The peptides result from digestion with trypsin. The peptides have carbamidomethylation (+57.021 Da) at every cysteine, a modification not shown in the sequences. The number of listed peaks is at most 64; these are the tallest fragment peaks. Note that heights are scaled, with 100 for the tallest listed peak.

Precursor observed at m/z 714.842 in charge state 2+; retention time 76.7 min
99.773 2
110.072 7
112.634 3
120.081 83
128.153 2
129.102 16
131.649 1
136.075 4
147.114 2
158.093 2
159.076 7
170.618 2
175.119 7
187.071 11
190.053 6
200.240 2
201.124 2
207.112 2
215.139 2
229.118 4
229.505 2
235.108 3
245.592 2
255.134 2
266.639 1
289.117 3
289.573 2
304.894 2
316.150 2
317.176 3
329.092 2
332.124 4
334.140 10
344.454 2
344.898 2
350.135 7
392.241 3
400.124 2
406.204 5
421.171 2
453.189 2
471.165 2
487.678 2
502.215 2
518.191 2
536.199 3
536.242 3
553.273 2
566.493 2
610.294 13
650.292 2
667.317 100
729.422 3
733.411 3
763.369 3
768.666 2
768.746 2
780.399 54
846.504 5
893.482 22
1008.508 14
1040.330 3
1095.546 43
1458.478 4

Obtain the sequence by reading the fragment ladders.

The precursor is at m/z 714.842, its charge is 2+, and its neutral mass is 1427.669 Da.

The y ions, taken from the C-terminus, build up from water plus a proton (19.018):
y1 175.119: +156.101 = R
y 406.204: +231.085 = possibly A + C(+57.02)
y 553.273: +147.069 = F
y 610.294: +57.021 = G
y 667.317: +57.023 = G
y 780.399: +113.082 = L/I
y 893.482: +113.083 = L/I
y 1008.508: +115.026 = D
y 1095.546: +87.038 = S
Between the last y ion and the whole peptide (MH+): 333.13 = possibly F + W, or M(+15.99) + W

b series from the N-terminal end, starting value H+ (1.007):
b 187.071: +186.064 = possibly W, or A + D, or E + G
b 334.140: +147.069 = F
b 421.171: +87.031 = S
b 536.199: +115.028 = D

The steps fix [186.064]FSDLLGGF[231.085]R, where a mass stands for residues that they leave open. L is written for L/I.

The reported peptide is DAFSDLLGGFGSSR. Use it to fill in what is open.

DA weighs 186.064, for the gap of 186.064.
GSS weighs 231.086, for the gap of 231.085.
Calculated mass 1427.668 Da; observed 1427.669 Da.

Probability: 0.99
Marked peaks: 120.081 imm(F) | 158.093 y1-17 | 159.076 a2 | 175.119 y1 | 187.071 b2 | 201.124 int(DL-28) | 207.112 int(FS-28) | 229.118 int(DL) | 235.108 int(FS) | 316.150 int(SDL) | 332.124 int(FSD-18) | 334.140 b3 | 350.135 int(FSD) | 406.204 y4 | 421.171 b4 | 518.191 b5-18 | 536.199 b5 | 536.242 y5-17 | 553.273 y5 | 610.294 y6 | 650.292 y7-17 | 667.317 y7 | 763.369 y8-17 | 780.399 y8 | 893.482 y9 | 1008.508 y10 | 1095.546 y11